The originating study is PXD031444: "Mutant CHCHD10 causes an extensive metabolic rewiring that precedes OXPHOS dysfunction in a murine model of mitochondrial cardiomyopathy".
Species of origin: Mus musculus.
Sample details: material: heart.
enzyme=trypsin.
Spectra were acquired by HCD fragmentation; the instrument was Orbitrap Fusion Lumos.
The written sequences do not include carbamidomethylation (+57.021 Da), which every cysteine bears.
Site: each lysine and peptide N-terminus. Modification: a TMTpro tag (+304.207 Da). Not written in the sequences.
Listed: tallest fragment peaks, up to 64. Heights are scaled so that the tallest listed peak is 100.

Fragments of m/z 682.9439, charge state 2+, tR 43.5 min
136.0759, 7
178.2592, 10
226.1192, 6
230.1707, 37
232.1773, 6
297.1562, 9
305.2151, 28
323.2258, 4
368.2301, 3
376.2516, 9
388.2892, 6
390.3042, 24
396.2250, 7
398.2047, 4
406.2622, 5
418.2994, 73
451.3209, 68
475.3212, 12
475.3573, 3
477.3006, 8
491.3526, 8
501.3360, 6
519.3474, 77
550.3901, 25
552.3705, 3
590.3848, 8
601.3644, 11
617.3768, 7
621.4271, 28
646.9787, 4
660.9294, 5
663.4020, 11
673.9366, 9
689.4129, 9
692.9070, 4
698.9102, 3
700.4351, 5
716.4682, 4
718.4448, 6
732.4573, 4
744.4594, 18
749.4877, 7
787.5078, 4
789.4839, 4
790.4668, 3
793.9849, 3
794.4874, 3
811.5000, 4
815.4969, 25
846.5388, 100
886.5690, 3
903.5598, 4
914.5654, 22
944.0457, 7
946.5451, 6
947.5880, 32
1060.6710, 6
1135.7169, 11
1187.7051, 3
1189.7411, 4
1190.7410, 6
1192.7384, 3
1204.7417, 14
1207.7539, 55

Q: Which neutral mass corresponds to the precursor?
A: Neutral mass: 1363.873 Da; formula: (m/z − 1.00728) × 2.

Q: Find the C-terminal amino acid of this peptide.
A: The residue is lysine (K).

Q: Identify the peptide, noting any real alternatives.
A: LTPQAVK (prob. 0.99)

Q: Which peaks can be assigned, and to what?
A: y1+ +K 451.3209, y2+ +V 550.3901, y3+ +A 621.4271, y4+ +Q 749.4877, y5+ +P 846.5388, y6+ +T 947.5880, b1+ +L 418.2994, b2+ +T 519.3474, b4+ +PQ 744.4594, b5+ +A 815.4969, b6+ +V 914.5654, y4-NH3+ 732.4573, b2-H2O+ 501.3360, a1+ 390.3042, a2+ 491.3526, a4+ 716.4682, a6+ 886.5690, p-H2O++ 673.9366, internal PQ 226.1192, internal PQA 297.1562, internal PQAV 396.2250, internal TPQA 398.2047, cleaved tag 305.2151